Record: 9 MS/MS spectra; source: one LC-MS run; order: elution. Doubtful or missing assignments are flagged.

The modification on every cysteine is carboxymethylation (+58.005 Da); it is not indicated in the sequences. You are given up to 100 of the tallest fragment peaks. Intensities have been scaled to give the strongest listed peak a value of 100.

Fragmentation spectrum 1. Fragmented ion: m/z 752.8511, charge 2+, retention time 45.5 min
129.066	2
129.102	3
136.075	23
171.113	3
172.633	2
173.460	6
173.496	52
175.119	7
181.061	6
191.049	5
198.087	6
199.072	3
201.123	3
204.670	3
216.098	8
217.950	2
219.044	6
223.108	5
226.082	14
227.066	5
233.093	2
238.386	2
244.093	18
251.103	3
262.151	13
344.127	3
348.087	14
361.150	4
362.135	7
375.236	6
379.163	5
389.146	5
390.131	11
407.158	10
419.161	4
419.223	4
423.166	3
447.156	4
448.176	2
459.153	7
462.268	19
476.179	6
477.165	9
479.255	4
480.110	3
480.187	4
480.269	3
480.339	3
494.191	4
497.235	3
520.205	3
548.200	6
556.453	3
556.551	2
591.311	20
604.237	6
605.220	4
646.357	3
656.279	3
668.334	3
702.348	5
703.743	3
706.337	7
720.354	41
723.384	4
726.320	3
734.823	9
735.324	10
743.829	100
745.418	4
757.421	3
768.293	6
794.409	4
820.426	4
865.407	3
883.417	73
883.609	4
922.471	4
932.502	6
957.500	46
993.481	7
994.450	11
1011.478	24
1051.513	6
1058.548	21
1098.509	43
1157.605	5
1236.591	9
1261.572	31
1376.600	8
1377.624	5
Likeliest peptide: GCEVTPDVNISGQK
How sure: 90%
Ion assignments: [(419.223, "y4"), (646.357, "y6"), (745.418, "y7"), (957.500, "y9"), (479.255, "y9 2+"), (1058.548, "y10"), (1157.605, "y11"), (219.044, "b2"), (348.087, "b3"), (447.156, "b4"), (548.200, "b5"), (129.102, "y1-H2O"), (191.049, "a2"), (419.161, "a4"), (520.205, "a5")]
Probably co-isolated: QDYSQYEESISR (2+, m/z 752.83): y1 175.119, b2 244.093, y2 262.151, y3 375.236, b3 407.158, y4 462.268, b4 494.191, y5 591.311, y6 720.354, y7 883.417, y8 1011.478, y9 1098.509, y10 1261.572, y11 1376.600

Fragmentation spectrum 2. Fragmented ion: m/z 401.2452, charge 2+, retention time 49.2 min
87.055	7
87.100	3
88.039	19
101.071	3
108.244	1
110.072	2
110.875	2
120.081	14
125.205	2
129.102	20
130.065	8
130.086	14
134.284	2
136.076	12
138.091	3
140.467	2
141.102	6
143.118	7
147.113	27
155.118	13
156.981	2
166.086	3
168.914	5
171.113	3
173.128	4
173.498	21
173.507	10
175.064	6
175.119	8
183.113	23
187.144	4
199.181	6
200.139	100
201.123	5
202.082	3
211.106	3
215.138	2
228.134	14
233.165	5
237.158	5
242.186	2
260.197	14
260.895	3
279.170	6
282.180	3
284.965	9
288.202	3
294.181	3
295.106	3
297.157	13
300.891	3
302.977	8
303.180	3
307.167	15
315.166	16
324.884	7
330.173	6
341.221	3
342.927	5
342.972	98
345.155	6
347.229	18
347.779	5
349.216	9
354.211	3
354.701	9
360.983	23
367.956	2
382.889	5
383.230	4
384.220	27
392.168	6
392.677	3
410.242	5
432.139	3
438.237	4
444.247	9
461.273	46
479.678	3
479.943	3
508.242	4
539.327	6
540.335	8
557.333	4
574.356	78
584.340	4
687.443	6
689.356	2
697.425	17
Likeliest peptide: NLLNSLK
How sure: 50%
Competing matches: NILNSLK, probability 50%
These differ only by I and L, which have the same mass.
Ion assignments for the leading candidate: [(147.113, "y1"), (260.197, "y2"), (347.229, "y3"), (461.273, "y4"), (574.356, "y5"), (687.443, "y6"), (228.134, "b2"), (341.221, "b3"), (129.102, "y1-H2O"), (130.086, "y1-NH3"), (242.186, "y2-H2O"), (444.247, "y4-NH3"), (557.333, "y5-NH3"), (279.170, "y5-NH3 2+"), (211.106, "b2-NH3"), (438.237, "b4-NH3"), (87.055, "a1"), (200.139, "a2"), (297.157, "int(LNS-H2O)"), (315.166, "int(LNS)")]

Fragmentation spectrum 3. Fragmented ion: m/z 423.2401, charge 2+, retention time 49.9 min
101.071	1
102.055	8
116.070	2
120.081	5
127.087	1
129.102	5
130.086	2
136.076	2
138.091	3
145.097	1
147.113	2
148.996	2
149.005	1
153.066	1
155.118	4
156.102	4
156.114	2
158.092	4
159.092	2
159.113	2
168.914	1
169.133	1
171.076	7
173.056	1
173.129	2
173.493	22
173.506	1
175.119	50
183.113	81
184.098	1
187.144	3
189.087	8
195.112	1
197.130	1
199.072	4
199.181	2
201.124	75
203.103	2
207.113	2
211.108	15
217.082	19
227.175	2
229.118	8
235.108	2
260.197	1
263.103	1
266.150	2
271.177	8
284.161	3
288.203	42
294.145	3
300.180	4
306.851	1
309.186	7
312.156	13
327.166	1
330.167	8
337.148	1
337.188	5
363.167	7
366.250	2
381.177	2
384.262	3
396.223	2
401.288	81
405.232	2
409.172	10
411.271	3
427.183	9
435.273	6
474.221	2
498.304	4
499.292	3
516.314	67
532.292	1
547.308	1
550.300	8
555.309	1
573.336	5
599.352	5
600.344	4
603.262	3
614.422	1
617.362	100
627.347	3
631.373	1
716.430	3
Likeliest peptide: EVTDLLR
How sure: 99%
Ion assignments: [(175.119, "y1"), (288.203, "y2"), (401.288, "y3"), (516.314, "y4"), (617.362, "y5"), (309.186, "y5 2+"), (716.430, "y6"), (229.118, "b2"), (330.167, "b3"), (158.092, "y1-NH3"), (271.177, "y2-NH3"), (384.262, "y3-NH3"), (498.304, "y4-H2O"), (499.292, "y4-NH3"), (599.352, "y5-H2O"), (300.180, "y5-H2O 2+"), (211.108, "b2-H2O"), (312.156, "b3-H2O"), (427.183, "b4-H2O"), (102.055, "a1"), (201.124, "a2"), (189.087, "int(TD-CO)"), (199.072, "int(TD-H2O)"), (199.181, "int(LL-CO)"), (217.082, "int(TD)"), (227.175, "int(LL)")]

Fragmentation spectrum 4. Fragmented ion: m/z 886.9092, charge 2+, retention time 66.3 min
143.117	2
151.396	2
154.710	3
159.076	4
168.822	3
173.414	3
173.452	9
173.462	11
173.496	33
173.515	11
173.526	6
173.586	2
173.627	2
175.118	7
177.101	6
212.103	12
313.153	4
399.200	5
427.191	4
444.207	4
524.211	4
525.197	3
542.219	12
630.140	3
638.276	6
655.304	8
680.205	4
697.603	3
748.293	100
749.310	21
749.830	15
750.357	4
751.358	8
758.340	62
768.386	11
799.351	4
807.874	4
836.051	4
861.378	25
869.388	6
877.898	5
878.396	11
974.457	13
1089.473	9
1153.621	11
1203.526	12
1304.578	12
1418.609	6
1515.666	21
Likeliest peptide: SAVPNTNDIIPECADR
How sure: 99%
Ion assignments: [(175.118, "y1"), (748.293, "y6"), (861.378, "y7"), (974.457, "y8"), (1089.473, "y9"), (1203.526, "y10"), (1304.578, "y11"), (1418.609, "y12"), (1515.666, "y13"), (758.340, "y13 2+"), (807.874, "y14 2+"), (159.076, "b2"), (799.351, "b8"), (749.830, "y13-NH3 2+"), (877.898, "precursor-H2O 2+"), (878.396, "precursor-NH3 2+"), (212.103, "int(PN)"), (427.191, "int(PNTN)"), (444.207, "int(TNDI)"), (542.219, "int(PNTND)"), (655.304, "int(PNTNDI)")]

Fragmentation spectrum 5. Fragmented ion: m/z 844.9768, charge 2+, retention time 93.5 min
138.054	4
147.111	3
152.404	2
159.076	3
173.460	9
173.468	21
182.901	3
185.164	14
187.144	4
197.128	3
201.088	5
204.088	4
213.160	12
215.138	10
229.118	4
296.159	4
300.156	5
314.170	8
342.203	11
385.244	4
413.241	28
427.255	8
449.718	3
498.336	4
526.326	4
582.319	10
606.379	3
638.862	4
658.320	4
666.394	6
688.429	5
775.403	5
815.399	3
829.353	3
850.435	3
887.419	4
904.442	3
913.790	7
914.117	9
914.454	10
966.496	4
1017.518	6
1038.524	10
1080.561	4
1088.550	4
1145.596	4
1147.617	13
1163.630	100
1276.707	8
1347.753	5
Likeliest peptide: LVEALPYNTSLVELK
How sure: 99%
Ion assignments: [(147.111, "y1"), (688.429, "y6"), (1163.630, "y10"), (582.319, "y10 2+"), (1276.707, "y11"), (638.862, "y11 2+"), (1347.753, "y12"), (213.160, "b2"), (342.203, "b3"), (413.241, "b4"), (526.326, "b5"), (1088.550, "b10"), (185.164, "a2"), (385.244, "a4"), (201.088, "int(EA)"), (229.118, "int(VE)"), (296.159, "int(EAL-H2O)"), (300.156, "int(VEA)"), (314.170, "int(EAL)")]

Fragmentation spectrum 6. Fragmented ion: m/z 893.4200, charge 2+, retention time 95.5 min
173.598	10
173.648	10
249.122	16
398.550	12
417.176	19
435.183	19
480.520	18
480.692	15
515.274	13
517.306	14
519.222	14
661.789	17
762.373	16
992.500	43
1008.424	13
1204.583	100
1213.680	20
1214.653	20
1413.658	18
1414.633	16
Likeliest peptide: EFTGFPDPYAELNTGK
How sure: 60%
Ion assignments: [(992.500, "y9"), (1204.583, "y11"), (435.183, "b4"), (515.274, "y5-NH3"), (417.176, "b4-H2O"), (249.122, "a2")]

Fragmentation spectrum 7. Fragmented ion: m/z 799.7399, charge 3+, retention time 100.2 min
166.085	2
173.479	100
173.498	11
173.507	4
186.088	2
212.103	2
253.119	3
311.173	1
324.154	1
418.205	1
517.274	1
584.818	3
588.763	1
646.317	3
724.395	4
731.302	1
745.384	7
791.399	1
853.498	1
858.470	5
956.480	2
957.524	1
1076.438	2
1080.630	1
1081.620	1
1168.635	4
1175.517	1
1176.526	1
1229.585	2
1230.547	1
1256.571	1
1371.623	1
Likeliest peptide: GQVFDQNETPLPNVIVEVQDR
How sure: 90%
Ion assignments: [(418.205, "y3"), (517.274, "y4"), (646.317, "y5"), (745.384, "y6"), (858.470, "y7"), (1168.635, "y10"), (584.818, "y10 2+"), (186.088, "b2"), (1229.585, "b11")]

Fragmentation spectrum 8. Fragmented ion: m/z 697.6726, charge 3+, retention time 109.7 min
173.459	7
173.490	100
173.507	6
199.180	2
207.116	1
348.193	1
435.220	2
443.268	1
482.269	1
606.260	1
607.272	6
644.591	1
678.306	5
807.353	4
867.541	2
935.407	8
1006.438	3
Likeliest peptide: LLSFLFSNYAGAEAGDSGGSK
How sure: 90%
Ion assignments: [(348.193, "y4"), (435.220, "y5"), (607.272, "y7"), (678.306, "y8"), (807.353, "y9"), (935.407, "y11"), (1006.438, "y12"), (443.268, "b4-H2O"), (199.180, "a2")]

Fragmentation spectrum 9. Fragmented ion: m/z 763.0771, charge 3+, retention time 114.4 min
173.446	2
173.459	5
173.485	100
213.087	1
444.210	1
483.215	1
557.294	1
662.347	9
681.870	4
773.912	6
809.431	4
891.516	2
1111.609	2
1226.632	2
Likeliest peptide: NTLDLIAPSPADAQHWVLGLR
How sure: 90%
Ion assignments: [(681.870, "y12 2+"), (773.912, "y14 2+"), (809.431, "y15 2+"), (444.210, "b4"), (557.294, "b5")]

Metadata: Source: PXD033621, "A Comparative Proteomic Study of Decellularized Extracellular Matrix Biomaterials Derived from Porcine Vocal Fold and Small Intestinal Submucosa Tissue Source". Origin (species): Sus scrofa. The study compares the proteomes of decellularized extracellular matrix (dECM) biomaterials from two porcine tissue sources. Native vocal fold tissue, vocal fold dECM, and a commercial small intestinal submucosa dECM were each analysed in six runs. Conditions of this sample: material: vocal fold; treatment: decellularized. The peptides come from proteins digested with trypsin. Spectra were acquired on Orbitrap Fusion.